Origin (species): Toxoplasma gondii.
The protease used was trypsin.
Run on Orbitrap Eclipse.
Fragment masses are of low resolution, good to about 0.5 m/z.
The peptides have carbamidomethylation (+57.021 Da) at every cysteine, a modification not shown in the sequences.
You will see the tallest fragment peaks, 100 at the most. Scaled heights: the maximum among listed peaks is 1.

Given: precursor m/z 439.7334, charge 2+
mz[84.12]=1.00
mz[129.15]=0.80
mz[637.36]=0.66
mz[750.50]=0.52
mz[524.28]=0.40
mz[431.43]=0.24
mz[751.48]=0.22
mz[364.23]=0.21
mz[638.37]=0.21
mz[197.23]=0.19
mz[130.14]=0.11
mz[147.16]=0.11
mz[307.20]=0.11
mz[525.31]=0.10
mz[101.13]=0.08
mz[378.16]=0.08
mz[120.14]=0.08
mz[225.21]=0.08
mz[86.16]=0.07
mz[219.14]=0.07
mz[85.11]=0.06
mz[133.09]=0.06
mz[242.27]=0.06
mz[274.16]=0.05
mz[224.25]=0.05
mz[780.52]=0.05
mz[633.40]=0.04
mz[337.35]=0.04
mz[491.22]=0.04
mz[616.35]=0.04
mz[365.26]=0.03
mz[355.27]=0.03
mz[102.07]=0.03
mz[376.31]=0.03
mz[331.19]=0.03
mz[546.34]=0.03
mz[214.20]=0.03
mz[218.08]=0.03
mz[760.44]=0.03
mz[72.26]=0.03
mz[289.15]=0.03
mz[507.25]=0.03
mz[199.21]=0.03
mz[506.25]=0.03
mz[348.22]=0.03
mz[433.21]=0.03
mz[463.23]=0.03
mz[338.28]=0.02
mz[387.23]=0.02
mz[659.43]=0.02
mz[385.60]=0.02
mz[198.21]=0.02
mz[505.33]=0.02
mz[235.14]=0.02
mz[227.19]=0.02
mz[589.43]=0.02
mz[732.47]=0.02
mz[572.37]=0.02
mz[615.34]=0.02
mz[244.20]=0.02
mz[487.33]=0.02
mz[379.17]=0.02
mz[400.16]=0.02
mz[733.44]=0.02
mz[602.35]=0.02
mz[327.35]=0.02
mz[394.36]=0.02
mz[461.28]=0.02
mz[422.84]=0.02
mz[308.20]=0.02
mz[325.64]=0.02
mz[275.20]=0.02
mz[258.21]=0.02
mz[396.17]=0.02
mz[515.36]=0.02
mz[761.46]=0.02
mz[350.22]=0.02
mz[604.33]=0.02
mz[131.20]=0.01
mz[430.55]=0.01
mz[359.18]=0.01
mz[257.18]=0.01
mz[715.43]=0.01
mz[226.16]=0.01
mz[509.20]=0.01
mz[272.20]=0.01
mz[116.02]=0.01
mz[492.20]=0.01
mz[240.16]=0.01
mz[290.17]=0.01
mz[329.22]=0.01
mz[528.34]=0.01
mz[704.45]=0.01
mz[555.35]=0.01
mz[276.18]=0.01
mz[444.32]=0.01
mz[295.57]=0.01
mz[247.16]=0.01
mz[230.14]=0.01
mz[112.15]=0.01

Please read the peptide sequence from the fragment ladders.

Since the precursor at m/z 439.7334 has charge 2+, its neutral mass is 877.452 Da.

y series | from C-terminus | start H2O + H+ (19.018):
y1 147.16: +128.14 = K/Q
y2 307.20: +160.04 = C(+57.02)
y3 364.23: +57.03 = G
y4 524.28: +160.05 = C(+57.02)
y5 637.36: +113.08 = L/I
y6 750.50: +113.14 = L/I
What remains between the final y ion and the whole peptide (MH+)? 127.96 = K/Q

b series, read from the N-terminus, starting from a proton (1.007):
b2 242.27: +241.26 = possibly K/Q + L/I
b3 355.27: +113.00 = L/I
b5 572.37: +217.10 = possibly C(+57.02) + G
b6 732.47: +160.10 = C(+57.02)
MH+ - H2O - last b ion: 127.98 = K/Q

The spectrum is assigned to KLLCGCK, calculated mass 877.451 Da. The ladders do not distinguish L from I or K from Q.

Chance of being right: 0.99
Annotated peaks: immonium L/I (86.16), a1 (101.13), y1-18 (129.15), y1 (147.16), a2 (214.20), b2-18 (224.25), b2-17 (225.21), b2 (242.27), y2 (307.20), b3-18 (337.35), b3 (355.27), y3 (364.23), y3 M+1 (365.26), y4-18 (506.25), y4-17 (507.25), y4 (524.28), y4 M+1 (525.31), b5 (572.37), y5 (637.36), y5 M+1 (638.37), b6 (732.47), y6 (750.50), y6 M+1 (751.48)